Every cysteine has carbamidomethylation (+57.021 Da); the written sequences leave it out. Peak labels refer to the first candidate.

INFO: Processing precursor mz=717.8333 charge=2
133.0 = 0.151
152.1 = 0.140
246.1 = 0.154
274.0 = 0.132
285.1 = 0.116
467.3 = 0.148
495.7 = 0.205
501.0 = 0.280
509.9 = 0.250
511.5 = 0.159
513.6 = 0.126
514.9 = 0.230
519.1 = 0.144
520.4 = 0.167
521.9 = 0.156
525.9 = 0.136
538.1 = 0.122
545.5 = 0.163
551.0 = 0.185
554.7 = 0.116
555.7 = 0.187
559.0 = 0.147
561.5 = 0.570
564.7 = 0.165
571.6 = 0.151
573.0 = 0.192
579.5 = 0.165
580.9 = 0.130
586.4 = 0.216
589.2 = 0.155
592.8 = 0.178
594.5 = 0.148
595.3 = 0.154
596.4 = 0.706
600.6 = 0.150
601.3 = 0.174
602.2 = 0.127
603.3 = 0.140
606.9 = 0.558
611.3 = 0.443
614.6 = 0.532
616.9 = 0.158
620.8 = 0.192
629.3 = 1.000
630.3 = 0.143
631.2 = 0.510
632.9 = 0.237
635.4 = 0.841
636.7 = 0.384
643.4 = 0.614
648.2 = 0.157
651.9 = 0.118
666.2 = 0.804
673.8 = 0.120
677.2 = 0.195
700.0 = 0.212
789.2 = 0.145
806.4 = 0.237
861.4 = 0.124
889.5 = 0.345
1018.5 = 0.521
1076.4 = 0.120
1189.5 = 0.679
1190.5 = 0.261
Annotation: 133.0 (y1), 246.1 (y2), 806.4 (y7), 629.3 (b5), 889.5 (b7), 1018.5 (b8), 509.9 (b8++), 1189.5 (b10), 611.3 (b5-H2O), 601.3 (a5), 861.4 (a7), 630.3 (b5 13C), 1190.5 (b10 13C)
Peptide: SREQQPYEGNIN - very strong, 99%
Mods: none | Precursor mass error: -1.0 ppm | Share of listed intensity explained: 27% | Bond coverage: 5 of 11 | Source protein: Leucine-rich repeat-containing protein 7 (LRRC7, Q96NW7) | Residues: 1390-1401 | Neutral mass: 1433.652 Da | Peptide ends: one end was not made by the enzyme

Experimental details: This sample is of Homo sapiens origin. Sample conditions: strain: HEK293T; material: cells; treatment: biotin; extract: streptavidin pull-down of biotinylated proteins. Digestion protease: trypsin. For these measurements the instrument was Orbitrap Fusion and fragmentation was done by HCD. Fragment m/z values are accurate only to about 0.5.